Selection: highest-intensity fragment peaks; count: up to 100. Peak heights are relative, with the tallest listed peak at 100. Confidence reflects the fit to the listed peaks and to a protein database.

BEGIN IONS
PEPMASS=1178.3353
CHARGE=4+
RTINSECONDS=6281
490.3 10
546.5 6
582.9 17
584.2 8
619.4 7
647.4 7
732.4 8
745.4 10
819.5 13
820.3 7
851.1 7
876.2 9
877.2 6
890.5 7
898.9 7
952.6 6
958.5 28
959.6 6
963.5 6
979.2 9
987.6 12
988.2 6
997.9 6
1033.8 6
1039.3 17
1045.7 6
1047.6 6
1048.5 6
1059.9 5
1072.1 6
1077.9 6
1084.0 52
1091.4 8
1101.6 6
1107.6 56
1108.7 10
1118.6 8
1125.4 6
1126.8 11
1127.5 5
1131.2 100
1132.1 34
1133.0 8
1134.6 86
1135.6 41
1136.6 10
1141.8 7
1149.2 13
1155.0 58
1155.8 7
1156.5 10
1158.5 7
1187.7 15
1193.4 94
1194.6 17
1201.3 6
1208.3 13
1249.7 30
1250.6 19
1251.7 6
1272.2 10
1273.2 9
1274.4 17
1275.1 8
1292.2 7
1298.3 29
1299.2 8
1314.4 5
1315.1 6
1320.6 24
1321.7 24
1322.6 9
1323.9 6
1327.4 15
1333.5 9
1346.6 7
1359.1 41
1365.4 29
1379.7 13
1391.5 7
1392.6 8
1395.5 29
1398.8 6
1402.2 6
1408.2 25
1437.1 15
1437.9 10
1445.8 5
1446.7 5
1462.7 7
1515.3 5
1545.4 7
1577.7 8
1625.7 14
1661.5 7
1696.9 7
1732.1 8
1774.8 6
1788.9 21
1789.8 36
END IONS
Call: [TMT6plex]-GGELPLRPDFFGPSQEHSAYQTIDSSSDAAADPFASLENK[TMT6plex] (very strong, 99%)
Elemental formula: C202[13C]8H315N51[15N]2O70
Precursor mass error: +4.1 ppm
Matched intensity: 53%
Protein: Type-1 angiotensin II receptor-associated protein (Agtrap, Q9WVK0)
Organism: Mus musculus
Measured neutral mass: 4709.312 Da
Stretches of unproven order: G1-R7, P8-D9, F10-E16, S18-A19, T22-D24, P33-F34, N39-K40
Identified fragments: 490.3 (y2); 582.9 (b9^2+); 619.4 (y3); 732.4 (y4); 819.5 (y5); 820.3 (y5 iso1); 890.5 (y6); 952.6 (b7); 958.5 (b24^3+); 979.2 (b16^2+); 1047.6 (b17^2+); 1084.0 (b28^3+); 1107.6 (b29^3+); 1126.8 (b19^2+); 1131.2 (b30^3+); 1134.6 (y8); 1135.6 (y8 iso1); 1155.0 (b31^3+); 1193.4 (b32^3+); 1208.3 (b20^2+); 1249.7 (y9); 1250.6 (y9 iso1); 1272.2 (b21^2+); 1274.4 (b34^3+); 1298.3 (b35^3+); 1320.6 (y10); 1437.1 (b24^2+); 1462.7 (y12); 1577.7 (y13); 1788.9 (b32^2+)

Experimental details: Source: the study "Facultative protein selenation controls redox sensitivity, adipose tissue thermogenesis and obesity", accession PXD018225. The analysed material came from Mus musculus. The protein sample was treated with trypsin for digestion. Instrument used: LTQ Orbitrap Velos. Fragmentation used: CID. Expect fragment mass errors of up to 0.5 m/z.